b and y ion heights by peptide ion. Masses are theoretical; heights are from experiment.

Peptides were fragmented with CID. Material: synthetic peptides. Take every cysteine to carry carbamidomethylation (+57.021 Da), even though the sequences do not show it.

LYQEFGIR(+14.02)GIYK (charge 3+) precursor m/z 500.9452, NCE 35
277.155 8 b2
405.213 2 b3
410.756 2 y7 2+
484.290 5 y8 2+
539.788 1 b9 2+
548.811 13 y9 2+
612.840 100 y10 2+
694.372 12 y11 2+

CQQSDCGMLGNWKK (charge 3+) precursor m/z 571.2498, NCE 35
275.208 2 y2
288.169 1 y4 2+
289.096 18 b2
316.679 5 y5 2+
373.221 15 y6 2+
417.155 9 b3
438.742 7 y7 2+
461.287 5 y3
467.252 11 y8 2+
504.187 5 b4
547.268 43 y9 2+
575.330 2 y4
604.781 16 y10 2+
619.214 13 b5
632.352 42 y5
648.297 50 y11 2+
712.326 100 y12 2+
745.436 31 y6
776.356 9 y13 2+
779.245 2 b6
783.318 5 b13 2+
836.266 18 b7
876.476 4 y7
933.497 7 y8
967.307 12 b8
1080.391 1 b9
1093.528 2 y9
1251.455 1 b11
1437.534 2 b12

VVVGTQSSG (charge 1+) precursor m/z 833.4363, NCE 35
298.213 1 b3
355.234 3 b4
378.162 5 y4
456.282 6 b5
479.210 4 y5
536.231 17 y6
584.340 46 b6
635.299 100 y7
671.372 33 b7
758.404 29 b8

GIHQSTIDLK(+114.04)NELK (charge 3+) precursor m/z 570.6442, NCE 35
171.113 1 b2
195.123 1 y3 2+
252.145 2 y4 2+
260.197 44 y2
262.135 6 b5 2+
308.172 11 b3
312.659 3 b6 2+
369.201 8 b7 2+
373.214 19 y5 2+
389.239 24 y3
426.714 28 b8 2+
429.756 100 y6 2+
436.230 12 b4
483.256 10 b9 2+
487.269 55 y7 2+
503.282 100 y4
523.262 10 b5
543.811 20 y8 2+
594.335 4 y9 2+
604.325 36 b10 2+
624.310 39 b6
637.851 8 y10 2+
661.347 13 b11 2+
701.880 15 y11 2+
725.868 55 b12 2+
737.394 40 b7
745.420 76 y5
770.410 29 y12 2+
782.410 40 b13 2+
852.421 65 b8
858.504 22 y6
965.505 28 b9
973.531 44 y7
1086.615 2 y8
1207.643 2 b10

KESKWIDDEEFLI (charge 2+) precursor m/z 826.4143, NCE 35
245.186 2 y2
258.145 2 b2
345.177 1 b3
386.721 1 b6 2+
392.254 2 y3
444.235 1 b7 2+
473.272 12 b4
501.748 2 b8 2+
521.297 4 y4
566.269 3 b9 2+
630.791 6 b10 2+
650.340 3 y5
654.330 2 y10 2+
659.351 11 b5
697.846 5 y11 2+
704.325 52 b11 2+
760.867 100 b12 2+
762.367 7 y12 2+
765.367 4 y6
772.435 33 b6
880.393 3 y7
887.462 19 b7
993.478 4 y8
1002.489 15 b8
1131.532 8 b9
1179.557 6 y9
1260.574 12 b10
1307.652 2 y10
1394.684 7 y11
1407.643 16 b11
1523.726 4 y12

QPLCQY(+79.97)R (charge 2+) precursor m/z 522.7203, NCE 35
175.119 10 y1
226.119 1 b2
339.203 11 b3
353.623 39 y4 2+
410.165 100 y5 2+
418.149 51 y2
458.691 3 y6 2+
499.233 3 b4
546.207 66 y3
706.238 68 y4
819.322 8 y5

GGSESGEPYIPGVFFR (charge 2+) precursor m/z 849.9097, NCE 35
322.187 1 y2
469.256 8 y3
568.324 9 y4
604.221 13 b7
625.346 1 y5
722.398 100 y6
792.888 2 y14 2+
835.482 5 y7
864.337 3 b9
977.421 70 b10
998.546 1 y8
1095.599 73 y9
1224.641 3 y10
1230.564 8 b13
1281.663 4 y11
1368.695 2 y12
1377.632 1 b14

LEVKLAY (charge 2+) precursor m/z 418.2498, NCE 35
182.081 14 y1
243.134 50 b2
253.118 2 y2
327.713 1 b6 2+
342.202 4 b3
470.297 1 b4
494.297 10 y4
583.381 3 b5
593.366 100 y5
654.419 21 b6
722.408 10 y6

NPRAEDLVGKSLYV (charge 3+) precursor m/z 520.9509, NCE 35
281.150 6 y2
342.159 2 b6 2+
383.229 12 y7 2+
398.701 19 b7 2+
439.241 8 b4
448.235 49 b8 2+
476.746 5 b9 2+
497.284 3 y9 2+
568.284 2 b5
584.309 2 b11 2+
609.361 2 y5
640.852 31 b12 2+
666.382 46 y6
683.311 5 b6
722.383 100 b13 2+
723.901 24 y13 2+
765.451 10 y7
796.395 19 b7
895.463 7 b8